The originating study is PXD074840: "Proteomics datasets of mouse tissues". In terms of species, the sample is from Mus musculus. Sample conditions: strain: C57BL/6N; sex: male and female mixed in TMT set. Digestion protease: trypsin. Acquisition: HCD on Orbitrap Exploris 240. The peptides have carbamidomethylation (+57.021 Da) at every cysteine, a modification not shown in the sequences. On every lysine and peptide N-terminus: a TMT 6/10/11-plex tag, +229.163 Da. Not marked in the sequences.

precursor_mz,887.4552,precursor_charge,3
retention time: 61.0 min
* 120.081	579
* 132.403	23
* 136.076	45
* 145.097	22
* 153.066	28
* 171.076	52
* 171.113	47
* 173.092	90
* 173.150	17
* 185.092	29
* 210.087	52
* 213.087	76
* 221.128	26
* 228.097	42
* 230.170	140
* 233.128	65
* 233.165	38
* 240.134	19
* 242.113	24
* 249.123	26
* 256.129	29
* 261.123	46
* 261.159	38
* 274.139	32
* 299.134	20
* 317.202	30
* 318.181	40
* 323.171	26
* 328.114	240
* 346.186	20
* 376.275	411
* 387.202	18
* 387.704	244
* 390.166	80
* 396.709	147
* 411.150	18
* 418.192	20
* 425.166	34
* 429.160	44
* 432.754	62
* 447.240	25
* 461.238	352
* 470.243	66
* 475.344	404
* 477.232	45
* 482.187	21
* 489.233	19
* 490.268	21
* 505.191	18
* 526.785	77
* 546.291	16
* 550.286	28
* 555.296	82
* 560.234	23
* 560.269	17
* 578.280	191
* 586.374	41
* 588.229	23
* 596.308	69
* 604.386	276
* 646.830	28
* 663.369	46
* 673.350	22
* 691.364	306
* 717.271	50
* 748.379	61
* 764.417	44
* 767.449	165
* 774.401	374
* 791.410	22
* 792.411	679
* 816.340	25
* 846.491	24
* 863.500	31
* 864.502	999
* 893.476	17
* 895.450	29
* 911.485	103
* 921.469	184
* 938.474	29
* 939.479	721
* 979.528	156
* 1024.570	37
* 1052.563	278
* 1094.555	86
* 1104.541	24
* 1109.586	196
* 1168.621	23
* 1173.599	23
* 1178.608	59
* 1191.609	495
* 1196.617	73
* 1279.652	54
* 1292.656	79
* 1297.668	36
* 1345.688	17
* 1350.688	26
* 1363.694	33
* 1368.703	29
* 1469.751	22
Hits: {"SCTLTFLGSTATPDDPYEVK": "almost certain, 99%"}
Monoisotopic mass: 2659.3457 Da
Matched intensity: 84%
Bond coverage: 19 of 19
From protein: N-acyl-aromatic-L-amino acid amidohydrolase (carboxylate-forming) (Acy3, Q91XE4)
Protein positions: 72-91
Measured neutral mass: 2659.344 Da
Order taken from the database: none
Peak assignments:
* 120.081 = imm F
* 136.076 = imm Y
* 145.097 = internal TA-CO
* 171.113 = internal LG
* 173.092 = internal TA
* 185.092 = internal PD-CO
* 213.087 = internal PD
* 221.128 = internal TF-CO
* 230.170 = tag ion
* 233.128 = internal PY-CO
* 233.165 = internal FL-CO
* 249.123 = internal TF
* 256.129 = internal TAT-H2O
* 261.123 = internal PY
* 261.159 = internal FL
* 274.139 = internal TAT
* 317.202 = b(1)
* 318.181 = internal FLG
* 328.114 = internal PDD
* 376.275 = y(1)
* 390.166 = internal PYE
* 425.166 = internal PDDP
* 429.160 = internal TPDD
* 432.754 = y(5)²⁺
* 475.344 = y(2)
* 477.232 = b(2)
* 489.233 = internal PYEV
* 490.268 = y(6)²⁺
* 505.191 = internal DPYE
* 550.286 = a(3)
* 560.269 = b(3)-H2O
* 578.280 = b(3)
* 586.374 = y(3)-H2O
* 588.229 = internal PDDPY
* 596.308 = y(8)²⁺
* 604.386 = y(3)
* 646.830 = y(9)²⁺
* 663.369 = a(4)
* 673.350 = b(4)-H2O
* 691.364 = b(4)
* 717.271 = internal PDDPYE
* 764.417 = a(5)
* 767.449 = y(4)
* 774.401 = b(5)-H2O
* 792.411 = b(5)
* 846.491 = y(5)-H2O
* 864.502 = y(5)
* 911.485 = a(6)
* 921.469 = b(6)-H2O
* 939.479 = b(6)
* 979.528 = y(6)
* 1024.570 = a(7)
* 1052.563 = b(7)
* 1094.555 = y(7)
* 1109.586 = b(8)
* 1168.621 = a(9)
* 1173.599 = y(8)-H2O
* 1178.608 = b(9)-H2O
* 1191.609 = y(8)
* 1196.617 = b(9)
* 1279.652 = b(10)-H2O
* 1292.656 = y(9)
* 1297.668 = b(10)
* 1345.688 = y(10)-H2O
* 1350.688 = b(11)-H2O
* 1363.694 = y(10)
* 1368.703 = b(11)
* 1469.751 = b(12)